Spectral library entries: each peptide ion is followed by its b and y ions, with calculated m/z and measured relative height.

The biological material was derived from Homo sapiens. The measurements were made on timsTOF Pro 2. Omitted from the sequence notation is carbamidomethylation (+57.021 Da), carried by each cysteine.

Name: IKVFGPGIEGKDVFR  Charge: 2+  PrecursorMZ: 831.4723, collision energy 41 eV
'421.256','1000' <y3+>
'488.323','294' <b4+>
'536.283','76' <y4+>
'545.345','597' <b5+>
'721.399','437' <y6+>
'812.503','395' <b8+>
'850.442','277' <y7+>
'941.545','344' <b9+>
'1020.547','723' <y9+>
'1117.600','361' <y10+>
'1126.662','571' <b11+>
'1174.621','311' <y11+>
'1241.689','748' <b12+>
'1321.690','378' <y12+>
'1340.757','277' <b13+>
'1420.758','983' <y13+>

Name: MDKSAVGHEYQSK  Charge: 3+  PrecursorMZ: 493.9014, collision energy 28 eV
'362.203','704' <y3+>
'396.188','839' <y6++>
'413.697','203' <b8++>
'424.698','661' <y7++>
'474.233','839' <y8++>
'478.219','619' <b9++>
'509.751','949' <y9++>
'525.267','1000' <y4+>
'533.239','593' <b5+>
'553.267','610' <y10++>
'617.315','822' <y11++>
'623.780','458' <b11++>
'632.307','720' <b6+>
'654.309','822' <y5+>
'674.828','542' <y12++>
'791.368','534' <y6+>
'848.390','652' <y7+>
'947.458','365' <y8+>
'1018.495','407' <y9+>
'1105.527','924' <y10+>

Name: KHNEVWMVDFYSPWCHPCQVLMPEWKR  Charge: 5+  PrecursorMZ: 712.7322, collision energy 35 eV
'608.315','574' <b5+>
'715.389','287' <y5+>
'794.394','465' <b6+>
'817.377','109' <b13++>
'846.429','703' <y6+>
'870.910','703' <y13++>
'1012.476','346' <y15++>
'1055.992','1000' <y16++>
'1139.530','317' <b9+>

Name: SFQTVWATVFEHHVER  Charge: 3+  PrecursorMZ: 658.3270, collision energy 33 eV
'304.162','329' <y2+>
'363.166','432' <b3+>
'464.214','387' <b4+>
'477.233','514' <y7++>
'563.282','234' <b5+>
'577.291','1000' <y9++>
'612.810','365' <y10++>
'677.348','365' <y5+>
'705.849','541' <y11++>
'749.362','131' <b6+>
'755.383','595' <y12++>
'805.907','473' <y13++>
'806.390','194' <y6+>
'869.937','279' <y14++>
'953.459','203' <y7+>
'1052.527','189' <y8+>
'1153.575','104' <y9+>
'1224.612','41' <y10+>

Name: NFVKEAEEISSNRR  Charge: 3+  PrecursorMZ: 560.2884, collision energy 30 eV
'262.119','360' <b2+>
'361.187','371' <b3+>
'366.709','472' <y6++>
'431.230','910' <y7++>
'531.270','607' <y9++>
'595.792','556' <y10++>
'618.325','410' <b5+>
'659.839','1000' <y11++>
'709.373','893' <y12++>
'752.873','315' <b13++>
'782.908','500' <y13++>
'818.404','124' <b7+>
'861.454','275' <y7+>
'947.447','281' <b8+>